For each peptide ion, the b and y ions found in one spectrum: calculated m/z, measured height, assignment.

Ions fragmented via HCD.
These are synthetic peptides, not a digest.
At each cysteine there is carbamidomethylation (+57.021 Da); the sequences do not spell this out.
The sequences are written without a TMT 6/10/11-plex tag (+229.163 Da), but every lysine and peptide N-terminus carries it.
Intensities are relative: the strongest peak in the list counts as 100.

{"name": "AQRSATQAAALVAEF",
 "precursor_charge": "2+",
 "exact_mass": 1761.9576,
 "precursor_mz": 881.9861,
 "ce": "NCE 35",
 "msms": {"166.086": [3, "y1"],"295.129": [1, "y2"],"486.775": [4, "b7++"],"522.293": [11, "b8++"],"557.812": [35, "b9++"],"593.331": [100, "b10++"],"649.873": [72, "b11++"],"699.407": [26, "b12++"],"734.925": [12, "b13++"],"799.447": [6, "b14++"],"972.542": [1, "b7"],"1043.579": [1, "b8"],"1114.617": [2, "b9"],"1185.654": [7, "b10"],"1298.738": [5, "b11"],"1397.806": [2, "b12"]}}

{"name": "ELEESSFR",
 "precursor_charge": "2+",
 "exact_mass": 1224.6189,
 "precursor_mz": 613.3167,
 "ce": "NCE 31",
 "msms": {"175.119": [100, "y1"],"322.187": [4, "y2"],"359.213": [67, "b1"],"409.219": [6, "y3"],"472.297": [37, "b2"],"496.251": [76, "y4"],"601.339": [66, "b3"],"625.294": [51, "y5"],"730.382": [97, "b4"],"754.337": [31, "y6"],"817.414": [45, "b5"],"867.421": [69, "y7"],"904.446": [91, "b6"],"1051.515": [52, "b7"]}}

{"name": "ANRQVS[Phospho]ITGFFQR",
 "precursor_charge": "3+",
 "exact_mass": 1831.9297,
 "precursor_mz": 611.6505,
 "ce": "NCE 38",
 "msms": {"175.119": [100, "y1"],"286.179": [59, "b3++"],"301.207": [8, "b1"],"303.178": [9, "y2"],"350.209": [48, "b4++"],"378.195": [2, "y6++"],"399.743": [20, "b5++"],"415.250": [9, "b2"],"450.246": [17, "y3"],"571.351": [18, "b3"],"597.314": [16, "y4"],"618.819": [3, "b9++"],"654.336": [54, "y5"],"755.383": [71, "y6"],"868.468": [27, "y7"],"965.477": [7, "b6"]}}

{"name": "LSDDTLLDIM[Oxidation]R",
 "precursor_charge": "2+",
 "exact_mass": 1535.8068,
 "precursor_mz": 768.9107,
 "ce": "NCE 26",
 "msms": {"175.119": [32, "y1"],"322.154": [3, "y2"],"343.254": [41, "b1"],"430.286": [10, "b2"],"435.238": [100, "y3"],"545.313": [61, "b3"],"550.265": [5, "y4"],"660.340": [70, "b4"],"663.349": [3, "y5"],"761.388": [36, "b5"],"776.433": [2, "y6"],"874.472": [17, "b6"],"877.481": [29, "y7"],"987.556": [14, "b7"],"992.508": [19, "y8"],"1102.583": [87, "b8"],"1107.535": [3, "y9"],"1194.567": [10, "y10"],"1215.667": [10, "b9"],"1362.702": [6, "b10"]}}

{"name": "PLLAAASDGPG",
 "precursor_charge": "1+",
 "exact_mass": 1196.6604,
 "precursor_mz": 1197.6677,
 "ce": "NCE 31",
 "msms": {"173.092": [4, "y2"],"230.114": [2, "y3"],"327.223": [2, "b1"],"345.140": [1, "y4"],"432.173": [1, "y5"],"440.307": [64, "b2"],"503.210": [1, "y6"],"553.391": [92, "b3"],"574.247": [1, "y7"],"624.428": [100, "b4"],"645.284": [1, "y8"],"695.465": [92, "b5"],"766.502": [65, "b6"],"853.534": [22, "b7"],"968.561": [74, "b8"],"1025.583": [23, "b9"]}}

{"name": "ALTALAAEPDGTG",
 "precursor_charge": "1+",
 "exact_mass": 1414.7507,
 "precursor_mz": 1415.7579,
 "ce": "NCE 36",
 "msms": {"301.207": [43, "b1"],"414.291": [42, "b2"],"446.188": [10, "y5"],"515.339": [68, "b3"],"586.376": [100, "b4"],"699.460": [73, "b5"],"770.497": [59, "b6"],"841.534": [25, "b7"],"970.577": [10, "b8"]}}

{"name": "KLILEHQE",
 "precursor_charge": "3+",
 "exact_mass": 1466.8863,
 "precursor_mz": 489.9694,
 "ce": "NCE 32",
 "msms": {"148.060": [8, "y1"],"276.119": [7, "y2"],"294.218": [5, "b1++"],"350.760": [6, "b2++"],"407.302": [16, "b3++"],"413.178": [4, "y3"],"463.844": [19, "b4++"],"528.365": [100, "b5++"],"587.428": [2, "b1"],"596.895": [35, "b6++"],"700.512": [1, "b2"],"813.596": [2, "b3"],"926.680": [2, "b4"],"1055.723": [8, "b5"]}}

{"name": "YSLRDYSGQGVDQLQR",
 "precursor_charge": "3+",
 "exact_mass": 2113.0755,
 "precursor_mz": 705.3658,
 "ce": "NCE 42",
 "msms": {"175.119": [100, "y1"],"303.178": [19, "y2"],"375.229": [8, "b4++"],"393.234": [30, "b1"],"416.262": [14, "y3"],"432.742": [24, "b5++"],"480.266": [29, "b2"],"514.274": [4, "b6++"],"544.320": [98, "y4"],"557.790": [6, "b7++"],"586.301": [10, "b8++"],"593.350": [19, "b3"],"650.330": [22, "b9++"],"659.347": [24, "y5"],"678.841": [44, "b10++"],"728.375": [12, "b11++"],"758.416": [9, "y6"],"785.889": [60, "b12++"],"815.437": [30, "y7"],"849.918": [9, "b13++"],"861.432": [5, "y15++"],"943.496": [6, "y8"],"1000.517": [15, "y9"],"1087.549": [10, "y10"],"1171.594": [4, "b8"],"1250.612": [8, "y11"],"1356.675": [4, "b10"],"1365.639": [5, "y12"]}}

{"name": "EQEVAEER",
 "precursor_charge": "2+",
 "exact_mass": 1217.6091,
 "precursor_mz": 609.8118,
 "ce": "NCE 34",
 "msms": {"175.119": [57, "y1"],"304.162": [100, "y2"],"359.213": [15, "b1"],"487.271": [6, "b2"],"603.310": [15, "y5"],"616.314": [38, "b3"],"715.382": [33, "b4"],"732.352": [5, "y6"],"786.419": [30, "b5"],"860.411": [13, "y7"],"915.462": [71, "b6"],"1044.505": [24, "b7"]}}

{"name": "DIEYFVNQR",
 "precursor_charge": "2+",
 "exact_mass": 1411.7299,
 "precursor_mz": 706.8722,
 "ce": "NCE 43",
 "msms": {"175.119": [53, "y1"],"303.178": [15, "y2"],"345.197": [91, "b1"],"417.220": [11, "y3"],"458.281": [26, "b2"],"516.289": [9, "y4"],"587.324": [100, "b3"],"663.357": [10, "y5"],"750.387": [83, "b4"],"826.421": [24, "y6"],"897.456": [42, "b5"],"955.463": [12, "y7"],"996.524": [7, "b6"],"1068.547": [34, "y8"],"1110.567": [2, "b7"]}}